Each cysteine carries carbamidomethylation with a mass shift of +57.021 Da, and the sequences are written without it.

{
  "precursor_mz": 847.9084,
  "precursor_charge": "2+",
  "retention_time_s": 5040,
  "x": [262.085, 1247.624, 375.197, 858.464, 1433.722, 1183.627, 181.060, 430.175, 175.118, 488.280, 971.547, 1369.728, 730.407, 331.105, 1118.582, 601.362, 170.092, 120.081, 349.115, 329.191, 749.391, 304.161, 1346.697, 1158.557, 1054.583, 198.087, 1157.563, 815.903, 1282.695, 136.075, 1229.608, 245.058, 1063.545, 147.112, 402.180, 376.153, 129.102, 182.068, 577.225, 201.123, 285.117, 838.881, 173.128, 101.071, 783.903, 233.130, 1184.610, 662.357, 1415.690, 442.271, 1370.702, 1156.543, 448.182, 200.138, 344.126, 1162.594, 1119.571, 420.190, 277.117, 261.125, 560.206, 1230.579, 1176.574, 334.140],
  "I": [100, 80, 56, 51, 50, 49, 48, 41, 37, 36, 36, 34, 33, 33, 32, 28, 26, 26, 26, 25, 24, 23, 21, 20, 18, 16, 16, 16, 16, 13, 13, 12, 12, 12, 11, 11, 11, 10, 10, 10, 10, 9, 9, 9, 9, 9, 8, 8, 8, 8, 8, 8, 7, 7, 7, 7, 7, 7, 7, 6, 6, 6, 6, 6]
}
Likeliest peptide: NM[+15.9949]SVEM[+15.9949]LQELLAER [0.99]
Elemental formula: C69H119N19O26S2; Bonds covered: 12 of 13; From protein: Peptidase C14 caspase domain-containing protein (AXG93_237s1000, A0A176VKF0); Location: 185-198; Organism: Marchantia polymorpha
Ion assignments:
* 101.071 = Q immonium
* 175.118 = y1+
* 198.087 = b2-CH4SO+
* 233.130 = int. M[+15.9949]L-CO
* 245.058 = b2-NH3+
* 261.125 = int. M[+15.9949]L
* 262.085 = b2+
* 285.117 = b3-CH4SO+
* 304.161 = y2+
* 331.105 = b3-H2O+
* 334.140 = int. M[+15.9949]SV
* 349.115 = b3+
* 375.197 = y3+
* 376.153 = int. VEM[+15.9949]
* 420.190 = a4+
* 430.175 = b4-H2O+
* 448.182 = b4+
* 488.280 = y4+
* 577.225 = b5+
* 601.362 = y5+
* 730.407 = y6+
* 815.903 = parent-CH4SO++
* 858.464 = y7+
* 971.547 = y8+
* 1054.583 = y9-CH4SO+
* 1118.582 = y9+
* 1183.627 = y10-CH4SO+
* 1229.608 = y10-H2O+
* 1247.624 = y10+
* 1282.695 = y11-CH4SO+
* 1346.697 = y11+
* 1369.728 = y12-CH4SO+
* 1433.722 = y12+

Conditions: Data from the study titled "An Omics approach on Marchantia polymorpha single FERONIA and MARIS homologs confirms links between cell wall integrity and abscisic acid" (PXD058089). Sample: Marchantia polymorpha. Sample conditions: run type: fraction series; material: thallus with rhizoids; pooled conditions: Tak-1, Tak-2, Mpfer-1, Mpmri-1; extract: strong cation exchange fractionation; fraction: SCX fraction 6. The digest was prepared with trypsin. Run on Q Exactive Plus, fragmented with HCD.